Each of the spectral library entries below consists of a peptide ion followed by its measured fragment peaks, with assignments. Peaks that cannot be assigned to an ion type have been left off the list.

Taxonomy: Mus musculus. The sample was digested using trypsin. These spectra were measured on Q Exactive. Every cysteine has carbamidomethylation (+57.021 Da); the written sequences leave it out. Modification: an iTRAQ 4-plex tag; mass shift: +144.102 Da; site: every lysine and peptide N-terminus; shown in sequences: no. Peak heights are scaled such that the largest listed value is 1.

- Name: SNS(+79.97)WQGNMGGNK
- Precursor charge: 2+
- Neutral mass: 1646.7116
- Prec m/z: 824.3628
mz height annotation
145.109 0.835 intact tag
204.146 0.267 a1
232.141 0.551 b1
274.187 0.103 y1-NH3
291.214 1.000 y1
346.184 0.616 b2
388.232 0.091 y2-NH3
405.258 0.301 y2
415.206 0.959 b3-H3PO4
462.280 0.368 y3
502.277 0.064 y4-NH3
519.301 0.861 y4
601.285 0.267 b4-H3PO4
650.340 0.462 y5
729.344 0.258 b5-H3PO4
747.355 0.225 y6-NH3
764.383 0.223 y6
775.376 0.277 parent-H3PO4++
804.380 0.088 y7-NH3
821.405 0.793 y7
900.408 0.187 b7-H3PO4
932.434 0.394 y8-NH3
949.460 0.086 y8
1135.539 0.068 y9
1136.544 0.078 y9 M+1
1204.560 0.205 y10-H3PO4
Probability: 99%